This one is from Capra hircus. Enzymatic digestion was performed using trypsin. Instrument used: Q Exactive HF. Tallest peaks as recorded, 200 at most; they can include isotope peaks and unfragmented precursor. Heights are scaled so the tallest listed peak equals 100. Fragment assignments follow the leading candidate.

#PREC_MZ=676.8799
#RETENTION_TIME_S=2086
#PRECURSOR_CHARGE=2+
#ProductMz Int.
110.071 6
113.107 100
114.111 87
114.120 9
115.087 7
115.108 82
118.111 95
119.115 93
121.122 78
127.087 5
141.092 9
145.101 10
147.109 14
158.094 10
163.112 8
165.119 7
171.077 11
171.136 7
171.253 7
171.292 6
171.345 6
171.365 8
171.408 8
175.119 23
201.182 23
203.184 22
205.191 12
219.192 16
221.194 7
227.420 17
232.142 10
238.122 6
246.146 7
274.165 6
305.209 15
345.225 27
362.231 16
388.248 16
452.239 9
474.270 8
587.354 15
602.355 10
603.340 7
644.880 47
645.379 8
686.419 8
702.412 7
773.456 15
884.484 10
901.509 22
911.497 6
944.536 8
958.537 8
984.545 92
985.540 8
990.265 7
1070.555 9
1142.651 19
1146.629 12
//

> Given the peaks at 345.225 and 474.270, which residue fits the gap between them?
Taking the difference yields 129.045, in agreement with glutamate (E), residue mass 129.043.

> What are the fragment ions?
reporter ion	113.107
reporter ion	118.111
reporter ion	119.115
reporter ion	114.111
reporter ion	115.108
reporter ion	121.122
p-CH4SO++	644.880
y3	345.225
y1	175.119
y8	901.509
y7	773.456
y5	587.354
y8-NH3	884.484
y2	232.142
y1-NH3	158.094
reporter ion	114.120
y6	686.419
y4	474.270
p-CH4SO++ isotope	645.379
b6-CH4SO	944.536
b4-CH4SO	702.412
b3-CH4SO	603.340

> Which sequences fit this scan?
- [iTRAQ8plex]-M[Oxidation]QSVIELGR: 99%